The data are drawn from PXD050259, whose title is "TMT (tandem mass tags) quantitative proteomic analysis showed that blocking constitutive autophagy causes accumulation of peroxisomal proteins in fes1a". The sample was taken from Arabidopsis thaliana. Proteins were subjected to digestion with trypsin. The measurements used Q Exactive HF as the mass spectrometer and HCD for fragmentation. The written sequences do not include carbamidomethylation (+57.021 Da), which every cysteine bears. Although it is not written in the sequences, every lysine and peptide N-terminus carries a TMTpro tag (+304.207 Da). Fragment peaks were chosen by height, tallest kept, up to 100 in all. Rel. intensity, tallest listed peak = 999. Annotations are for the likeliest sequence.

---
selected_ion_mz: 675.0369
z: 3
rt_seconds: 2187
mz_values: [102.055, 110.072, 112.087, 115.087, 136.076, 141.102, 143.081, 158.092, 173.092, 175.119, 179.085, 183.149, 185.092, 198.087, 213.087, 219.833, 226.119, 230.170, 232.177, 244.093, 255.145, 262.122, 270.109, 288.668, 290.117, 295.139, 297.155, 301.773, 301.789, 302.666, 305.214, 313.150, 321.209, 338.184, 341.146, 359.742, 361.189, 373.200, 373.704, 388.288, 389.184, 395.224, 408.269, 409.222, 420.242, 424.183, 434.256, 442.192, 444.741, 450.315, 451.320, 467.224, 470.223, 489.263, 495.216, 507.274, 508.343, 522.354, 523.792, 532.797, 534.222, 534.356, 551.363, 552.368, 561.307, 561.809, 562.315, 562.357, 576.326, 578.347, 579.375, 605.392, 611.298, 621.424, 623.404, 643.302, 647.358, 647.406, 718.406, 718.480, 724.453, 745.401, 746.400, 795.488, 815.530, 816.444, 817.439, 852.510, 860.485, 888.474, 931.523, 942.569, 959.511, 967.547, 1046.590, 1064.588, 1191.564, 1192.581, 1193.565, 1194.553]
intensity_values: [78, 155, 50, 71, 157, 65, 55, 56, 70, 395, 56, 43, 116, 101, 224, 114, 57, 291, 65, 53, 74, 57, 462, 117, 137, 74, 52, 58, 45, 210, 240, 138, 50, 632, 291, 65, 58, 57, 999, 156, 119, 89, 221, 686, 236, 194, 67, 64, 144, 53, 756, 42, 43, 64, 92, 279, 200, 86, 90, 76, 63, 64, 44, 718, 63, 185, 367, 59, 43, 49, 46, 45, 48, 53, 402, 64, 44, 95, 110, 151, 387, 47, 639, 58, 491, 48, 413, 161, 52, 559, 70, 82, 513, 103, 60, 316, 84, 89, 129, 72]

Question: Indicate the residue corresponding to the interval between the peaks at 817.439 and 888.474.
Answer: Here the gap is 71.035, a match for alanine (A) with its residue mass of 71.037.

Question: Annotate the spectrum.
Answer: 451.320 = y1; 552.368 = y2; 623.404 = y3; 724.453 = y4; 795.488 = y5; 852.510 = y6; 1064.588 = y8; 532.797 = y8++; 420.242 = b1; 507.274 = b2; 746.400 = b5; 817.439 = b6; 888.474 = b7; 959.511 = b8; 534.356 = y2-H2O; 605.392 = y3-H2O; 523.792 = y8-H2O++; 489.263 = b2-H2O; 576.326 = a3; 718.406 = a5; 860.485 = a7; 931.523 = a8; 244.093 = internal DGA; 270.109 = internal PDG; 341.146 = internal APDG; 442.192 = internal PDGAT; 305.214 = tag ion

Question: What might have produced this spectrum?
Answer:
1. DSPAAAAAPDGATATK, probability 99%

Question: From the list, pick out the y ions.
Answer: y1, y2, y3, y4, y5, y6 and y8.

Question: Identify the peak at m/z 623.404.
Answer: Ion: y3. m/z: 623.404. Corresponds to the last 3 residues (ATK), charge 1+.

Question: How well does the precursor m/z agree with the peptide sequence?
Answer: m/z (calc) = 675.0366; error = +0.5 ppm.